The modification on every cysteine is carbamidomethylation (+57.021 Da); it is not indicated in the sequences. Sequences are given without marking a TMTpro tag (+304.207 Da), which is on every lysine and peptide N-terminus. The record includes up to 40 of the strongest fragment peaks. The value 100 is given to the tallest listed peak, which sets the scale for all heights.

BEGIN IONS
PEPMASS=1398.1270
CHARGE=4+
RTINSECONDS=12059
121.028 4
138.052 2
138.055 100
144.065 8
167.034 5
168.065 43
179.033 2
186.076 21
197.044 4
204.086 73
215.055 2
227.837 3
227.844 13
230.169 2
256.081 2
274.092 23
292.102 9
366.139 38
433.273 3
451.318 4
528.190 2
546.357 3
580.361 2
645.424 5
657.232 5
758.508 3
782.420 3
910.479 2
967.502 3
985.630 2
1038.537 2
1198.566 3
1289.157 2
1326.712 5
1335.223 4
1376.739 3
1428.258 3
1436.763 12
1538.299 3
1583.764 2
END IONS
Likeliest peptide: QLVLN[Glycan:HexNAc6Hex6Fuc1NeuAc2]LTGNTLCAGGASDEK with an M+1 precursor (prob. 90%)
Chemical formula: C213[13C]14H377N35[15N]4O118S | Theoretical neutral mass: 5587.4770 Da | Explained intensity: 88% | Backbone bonds with an ion: 13 of 19 | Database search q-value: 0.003 | Organism: Homo sapiens | Neutral mass: 5588.479 Da (M+1 peak) | Residues whose order the peaks leave open: N5-L6, G8-L11, G15-A16, S17-D18
Fragment annotation:
  138.055 ox HexNAc fragment
  204.086 ox HexNAc
  168.065 ox HexNAc-2H2O
  366.139 ox HexHexNAc
  274.092 ox NeuAc-H2O
  186.076 ox HexNAc-H2O
  1436.763 Y1^2
  292.102 ox NeuAc
  144.065 ox HexNAc fragment
  645.424 b3
  657.232 ox HexHexNAcNeuAc
  451.318 y1
  1335.223 Y0^2
  1538.299 Y2^2
  758.508 b4
  546.357 b2
  967.502 y7
  1198.566 y9
  782.420 y4
  433.273 b1
  580.361 y2
  1038.537 y8
  910.479 y6
  528.190 ox Hex2HexNAc
  985.630 b6
  1583.764 y13

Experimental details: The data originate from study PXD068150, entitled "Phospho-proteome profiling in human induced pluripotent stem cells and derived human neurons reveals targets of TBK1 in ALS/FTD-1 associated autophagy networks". The sample comes from Homo sapiens. Recorded for this sample: method: TMTpro 18-plex, Orbitrap HCD MS2. The proteins were cleaved with trypsin. How were the ions fragmented? By HCD.